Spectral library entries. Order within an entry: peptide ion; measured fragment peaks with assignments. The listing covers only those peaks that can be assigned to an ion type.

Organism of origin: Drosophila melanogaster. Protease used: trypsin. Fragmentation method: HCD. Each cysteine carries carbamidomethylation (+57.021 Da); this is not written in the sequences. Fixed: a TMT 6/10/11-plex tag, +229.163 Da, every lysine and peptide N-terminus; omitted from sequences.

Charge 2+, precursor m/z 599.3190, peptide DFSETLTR
112.087	19	Imm-R-NH3
120.081	41	Imm-F
158.093	31	y_1-NH3+
175.119	100	y_1+
187.145	14	internal TL-CO
199.072	10	internal SE-H2O
215.139	8	internal TL
217.082	6	internal SE
230.170	51	tag ion
235.108	10	internal FS
259.141	29	y_2-NH3+
276.167	8	y_2+
300.119	8	internal SET-H2O
318.131	7	internal SET
345.198	39	b_1+
464.271	14	a_2+
490.299	32	y_4+
492.265	22	b_2+
551.303	6	a_3+
579.299	22	b_3+
680.348	16	a_4+
690.332	8	b_4-H2O+
706.373	10	y_6+
708.341	70	b_4+
781.393	22	a_5+
791.379	26	b_5-H2O+
809.388	61	b_5+
835.435	7	y_7-H2O+
853.444	59	y_7+
894.474	6	a_6+
904.461	9	b_6-H2O+
922.475	13	b_6+
Posterior probability: 0.99

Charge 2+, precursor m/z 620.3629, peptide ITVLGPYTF
120.081	35	Imm-F
136.076	23	Imm-Y
155.082	19	internal GP
166.086	37	y_1+
173.129	2	internal TV-CO
201.123	2	internal TV
230.170	61	tag ion
233.129	35	internal PY-CO
237.123	4	internal YT-CO
249.123	4	y_2-H2O+
261.124	5	internal PY
265.118	10	internal YT
267.134	12	y_2+
315.259	28	a_1+
343.254	46	b_1+
344.160	3	internal PYT-H2O
362.171	5	internal PYT
412.187	4	y_3-H2O+
416.306	6	a_2+
426.291	13	b_2-H2O+
444.302	100	b_2+
515.376	36	a_3+
525.360	15	b_3-H2O+
543.371	95	b_3+
628.460	5	a_4+
656.455	43	b_4+
713.476	71	b_5+
Posterior probability: 0.99

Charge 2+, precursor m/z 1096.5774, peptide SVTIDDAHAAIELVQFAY
110.072	100	Imm-H
120.081	13	Imm-F
136.076	5	Imm-Y
185.129	5	internal AI
209.103	11	internal AH
215.139	4	internal TI
230.170	15	tag ion
243.134	4	internal IE
280.141	8	internal AHA
317.202	8	b_1+
344.145	4	internal IDD
351.177	5	internal AHAA
388.276	3	a_2+
416.271	10	b_2+
517.319	14	b_3+
570.299	7	b_9++
605.816	5	b_10++
606.318	6	b_10++ 13C
630.404	8	b_4+
745.430	6	b_5+
860.458	43	b_6+
931.494	60	b_7+
1068.551	5	b_8+
Posterior probability: 0.99

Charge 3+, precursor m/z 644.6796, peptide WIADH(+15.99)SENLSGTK
110.071	30	Imm-H
230.170	100	tag ion
313.115	6	internal SEN-H2O
331.125	6	internal SEN
340.126	10	internal ADH(+15.99)
376.276	30	y_1+
416.251	25	b_1+
434.731	6	b_5++
477.325	13	y_2+
478.247	6	b_6++
516.338	6	y_3-H2O+
529.335	35	b_2+
534.347	36	y_3+
600.372	23	b_3+
603.368	7	y_4-H2O+
621.379	57	y_4+
715.399	34	b_4+
734.464	10	y_5+
868.454	26	b_5+
1198.568	6	b_8+
Posterior probability: 0.90